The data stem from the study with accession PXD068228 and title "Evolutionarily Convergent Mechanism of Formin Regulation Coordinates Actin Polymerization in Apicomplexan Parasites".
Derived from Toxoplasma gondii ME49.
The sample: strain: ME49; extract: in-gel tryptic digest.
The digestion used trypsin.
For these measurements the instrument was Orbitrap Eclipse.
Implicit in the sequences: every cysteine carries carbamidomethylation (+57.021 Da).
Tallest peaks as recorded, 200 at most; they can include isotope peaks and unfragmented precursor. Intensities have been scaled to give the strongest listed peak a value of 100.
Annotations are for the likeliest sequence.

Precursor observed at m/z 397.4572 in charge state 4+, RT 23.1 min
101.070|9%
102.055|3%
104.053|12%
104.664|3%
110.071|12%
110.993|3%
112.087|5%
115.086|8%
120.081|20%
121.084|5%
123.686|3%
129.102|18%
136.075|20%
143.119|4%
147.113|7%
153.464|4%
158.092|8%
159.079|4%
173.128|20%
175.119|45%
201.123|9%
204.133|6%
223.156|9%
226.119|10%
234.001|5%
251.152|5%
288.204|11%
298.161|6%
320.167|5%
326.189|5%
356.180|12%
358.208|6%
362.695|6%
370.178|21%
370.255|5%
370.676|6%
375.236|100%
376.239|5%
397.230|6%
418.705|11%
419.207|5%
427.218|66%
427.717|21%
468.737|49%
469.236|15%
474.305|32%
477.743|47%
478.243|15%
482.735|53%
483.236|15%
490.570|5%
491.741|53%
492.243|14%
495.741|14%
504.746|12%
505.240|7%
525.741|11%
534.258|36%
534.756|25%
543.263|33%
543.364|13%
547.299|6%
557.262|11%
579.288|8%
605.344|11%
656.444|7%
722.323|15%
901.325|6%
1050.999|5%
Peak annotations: y1 +R = 175.119, y2 +L = 288.204, y3 +S = 375.236, y4 +V = 474.305, y5 +M = 605.344, b8++ = 491.741, b9++ +M = 557.262, y1-NH3 = 158.092, y3-NH3 = 358.208, b6-H2O++ = 370.178, b7-H2O++ = 418.705, b8-H2O++ = 482.735, a1 = 102.055, internal SL-CO = 173.128, internal SL = 201.123, internal PQ = 226.119, internal PQMVS = 543.263, immonium Q = 101.070, immonium M = 104.053, immonium R-NH3 = 112.087, b6-H2O++ iso1 = 370.676, y3 iso1 = 376.239, b7-H2O++ iso1 = 419.207, b8-H2O++ iso1 = 483.236, b8++ iso1 = 492.243
Proposed peptide: EEGRREPQMVSLR
Est. probability: 90%
Theoretical neutral mass: 1585.7995 Da; Explained intensity: 48%; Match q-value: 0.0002; Species: Toxoplasma gondii; Neutral mass: 1585.800 Da